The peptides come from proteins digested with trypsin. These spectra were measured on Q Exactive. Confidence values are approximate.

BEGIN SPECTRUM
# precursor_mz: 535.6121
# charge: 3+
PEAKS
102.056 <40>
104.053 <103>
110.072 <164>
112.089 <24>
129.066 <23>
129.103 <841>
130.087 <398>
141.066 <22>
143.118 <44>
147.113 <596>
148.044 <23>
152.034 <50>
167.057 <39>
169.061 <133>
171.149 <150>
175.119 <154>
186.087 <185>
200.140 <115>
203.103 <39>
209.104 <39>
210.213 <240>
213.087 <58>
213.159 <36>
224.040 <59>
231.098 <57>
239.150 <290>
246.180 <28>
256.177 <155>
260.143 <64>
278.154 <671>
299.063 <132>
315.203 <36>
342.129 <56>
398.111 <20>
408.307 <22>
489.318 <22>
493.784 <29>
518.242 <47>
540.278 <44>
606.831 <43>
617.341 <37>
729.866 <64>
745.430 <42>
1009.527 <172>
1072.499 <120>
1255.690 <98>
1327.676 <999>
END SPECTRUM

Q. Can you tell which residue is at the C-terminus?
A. K, lysine.

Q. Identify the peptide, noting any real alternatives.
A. VRPYTVNRPEDMK
ID confidence: almost certain
Other contenders: none found

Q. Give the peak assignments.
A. 102.06: Imm-E, 104.05: Imm-M, 112.09: Imm-R-NH3, 129.10: y1-H2O, 130.09: y1-NH3, 147.11: y1, 239.15: b2-NH3, 256.18: b2, 260.14: y2-H2O, 278.15: y2, 342.13: internal PED, 493.78: b8²⁺, 606.83: b10²⁺, 617.34: b5, 729.87: b12²⁺, 1072.50: y9-NH3, 1327.68: b11